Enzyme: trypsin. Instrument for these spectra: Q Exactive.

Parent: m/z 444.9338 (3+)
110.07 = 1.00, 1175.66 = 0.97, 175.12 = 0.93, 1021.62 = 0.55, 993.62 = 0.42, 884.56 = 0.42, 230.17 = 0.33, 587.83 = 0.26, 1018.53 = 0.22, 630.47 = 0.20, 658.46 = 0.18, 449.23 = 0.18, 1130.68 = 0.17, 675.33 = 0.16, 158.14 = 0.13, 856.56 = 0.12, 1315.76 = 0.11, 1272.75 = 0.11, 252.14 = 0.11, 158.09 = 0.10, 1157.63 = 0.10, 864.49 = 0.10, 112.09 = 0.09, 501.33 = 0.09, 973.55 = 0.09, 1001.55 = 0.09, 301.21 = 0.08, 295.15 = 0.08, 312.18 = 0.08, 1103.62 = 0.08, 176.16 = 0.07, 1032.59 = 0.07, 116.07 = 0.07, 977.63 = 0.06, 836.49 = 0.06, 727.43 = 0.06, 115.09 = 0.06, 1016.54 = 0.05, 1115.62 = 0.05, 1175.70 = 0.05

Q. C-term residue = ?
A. Arginine, symbol R.

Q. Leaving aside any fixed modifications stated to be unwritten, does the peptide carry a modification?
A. Yes, this peptide has a TMT 6/10/11-plex tag on the N-terminus and a TMT 6/10/11-plex tag on K2.

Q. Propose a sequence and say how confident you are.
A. [TMT6plex]-AK[TMT6plex]PEHHR
Posterior probability: 99%

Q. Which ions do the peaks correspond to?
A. immonium H = 110.07, y1 = 175.12, b5 = 1021.62, a5 = 993.62, b4 = 884.56, whole tag = 230.17, a2 = 630.47, b2 = 658.46, y3 = 449.23, y5 = 675.33, a4 = 856.56, y1-NH3 = 158.09, immonium R-NH3 = 112.09, b1 = 301.21, y2-NH3 = 295.15, y2 = 312.18, y6 = 1032.59

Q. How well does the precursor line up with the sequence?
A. The theoretical value, m/z 444.9349, yields a relative error of -2.4 ppm.

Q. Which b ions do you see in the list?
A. b1, b2, b4 and b5.